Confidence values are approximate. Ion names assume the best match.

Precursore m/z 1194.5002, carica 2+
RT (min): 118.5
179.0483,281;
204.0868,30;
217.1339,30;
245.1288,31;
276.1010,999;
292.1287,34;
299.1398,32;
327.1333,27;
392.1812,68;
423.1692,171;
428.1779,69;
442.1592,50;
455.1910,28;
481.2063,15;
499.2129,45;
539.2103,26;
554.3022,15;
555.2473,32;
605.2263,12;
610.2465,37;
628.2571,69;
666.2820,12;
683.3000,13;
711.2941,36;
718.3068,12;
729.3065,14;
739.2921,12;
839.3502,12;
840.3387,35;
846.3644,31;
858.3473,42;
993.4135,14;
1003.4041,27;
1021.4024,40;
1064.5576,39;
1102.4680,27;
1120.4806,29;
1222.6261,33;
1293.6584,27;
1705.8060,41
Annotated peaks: 179.0483 -> y1 | 276.1010 -> y2 | 423.1692 -> y3 | 392.1812 -> b3 | 555.2473 -> b4 | 718.3068 -> b5 | 846.3644 -> b6 | 217.1339 -> internal FP-CO | 245.1288 -> internal FP | 292.1287 -> internal YQ | 299.1398 -> internal YY-CO | 327.1333 -> internal YY | 428.1779 -> internal QPSD | 442.1592 -> internal YDY | 455.1910 -> internal YYQ | 499.2129 -> internal PSDQA | 605.2263 -> internal YDYY | 628.2571 -> internal PSDQAE
Suggested sequence: IYDYYQPSDQAETEYVFPC[+57.0215] (90%)
Chemical formula: C109H146N22O37S; Calculated monoisotopic mass: 2386.9940 Da; Precursor mass error: -3.4 ppm; Intensity explained: 78%; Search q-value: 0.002; Neutral mass: 2386.986 Da; Specificity: one end was not made by the enzyme

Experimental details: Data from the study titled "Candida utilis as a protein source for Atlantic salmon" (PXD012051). Taxon: Salmo salar. Enzyme: trypsin. Acquired on Q Exactive.